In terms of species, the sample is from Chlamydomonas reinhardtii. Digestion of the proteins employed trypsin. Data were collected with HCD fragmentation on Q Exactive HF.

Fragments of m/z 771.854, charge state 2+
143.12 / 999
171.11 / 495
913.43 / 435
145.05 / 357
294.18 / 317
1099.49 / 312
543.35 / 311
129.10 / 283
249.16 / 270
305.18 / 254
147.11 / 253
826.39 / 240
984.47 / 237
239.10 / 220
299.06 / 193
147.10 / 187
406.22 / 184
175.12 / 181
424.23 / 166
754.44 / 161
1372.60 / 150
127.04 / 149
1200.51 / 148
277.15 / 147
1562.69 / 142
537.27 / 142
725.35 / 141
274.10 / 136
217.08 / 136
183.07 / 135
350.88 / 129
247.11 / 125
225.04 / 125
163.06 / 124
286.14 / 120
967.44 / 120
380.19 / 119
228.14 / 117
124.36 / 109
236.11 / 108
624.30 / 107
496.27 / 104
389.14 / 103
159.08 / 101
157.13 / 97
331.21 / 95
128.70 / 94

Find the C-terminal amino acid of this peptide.
The residue is lysine (K).

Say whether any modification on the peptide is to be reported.
Nope.

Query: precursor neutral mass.
A neutral mass of 1541.693 Da follows from (m/z − 1.00728) × 2.

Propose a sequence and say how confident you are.
GLGDTDASTTSMTGTK [0.99]

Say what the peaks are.
147.11 -> y1 +K, 305.18 -> y3 +GT, 537.27 -> y5 +MT, 624.30 -> y6 +S, 725.35 -> y7 +T, 826.39 -> y8 +T, 913.43 -> y9 +S, 984.47 -> y10 +A, 1099.49 -> y11 +D, 1372.60 -> y14 +GDT, 171.11 -> b2 +GL, 228.14 -> b3 +G, 129.10 -> y1-H2O, 967.44 -> y10-NH3, 143.12 -> a2, 217.08 -> internal DT, 274.10 -> internal GDT, 286.14 -> internal LGD